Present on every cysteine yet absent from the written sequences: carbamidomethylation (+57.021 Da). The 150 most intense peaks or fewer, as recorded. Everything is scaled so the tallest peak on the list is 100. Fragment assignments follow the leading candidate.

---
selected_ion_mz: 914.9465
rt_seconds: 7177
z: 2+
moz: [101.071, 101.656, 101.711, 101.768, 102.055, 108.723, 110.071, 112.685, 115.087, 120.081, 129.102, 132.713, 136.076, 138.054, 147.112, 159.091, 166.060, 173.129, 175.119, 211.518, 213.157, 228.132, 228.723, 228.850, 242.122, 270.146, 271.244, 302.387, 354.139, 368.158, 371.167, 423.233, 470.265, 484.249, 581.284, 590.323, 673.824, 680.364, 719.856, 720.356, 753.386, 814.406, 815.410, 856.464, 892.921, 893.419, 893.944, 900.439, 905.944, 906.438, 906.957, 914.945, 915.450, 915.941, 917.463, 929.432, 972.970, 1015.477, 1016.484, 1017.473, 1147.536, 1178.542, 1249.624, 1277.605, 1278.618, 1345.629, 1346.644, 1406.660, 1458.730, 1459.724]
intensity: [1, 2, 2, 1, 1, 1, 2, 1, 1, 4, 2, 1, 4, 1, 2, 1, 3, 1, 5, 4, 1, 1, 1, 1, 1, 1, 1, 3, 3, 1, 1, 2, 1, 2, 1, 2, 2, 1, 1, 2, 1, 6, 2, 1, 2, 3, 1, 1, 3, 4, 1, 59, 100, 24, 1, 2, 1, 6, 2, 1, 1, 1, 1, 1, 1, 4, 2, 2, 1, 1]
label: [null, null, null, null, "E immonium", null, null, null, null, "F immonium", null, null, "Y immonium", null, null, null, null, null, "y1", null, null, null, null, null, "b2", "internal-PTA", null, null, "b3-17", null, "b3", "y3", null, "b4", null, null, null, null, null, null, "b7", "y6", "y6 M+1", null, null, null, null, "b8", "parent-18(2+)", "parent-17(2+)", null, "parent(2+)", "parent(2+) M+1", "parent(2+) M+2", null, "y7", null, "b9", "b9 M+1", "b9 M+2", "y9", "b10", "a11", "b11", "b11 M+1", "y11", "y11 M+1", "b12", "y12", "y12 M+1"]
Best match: (+27.99)-GRELPTAFDYVEFTR
ID confidence: 70%
Next best: none

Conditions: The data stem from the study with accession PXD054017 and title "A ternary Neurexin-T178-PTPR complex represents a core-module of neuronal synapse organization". Species in the dataset: Mus musculus and Rattus norvegicus. Recorded for this sample: material: brain membrane fraction; treatment: none (input membranes); method: Q Exactive HF-X, HCD top25. Proteolytic enzyme: trypsin. The fragmentation method was HCD.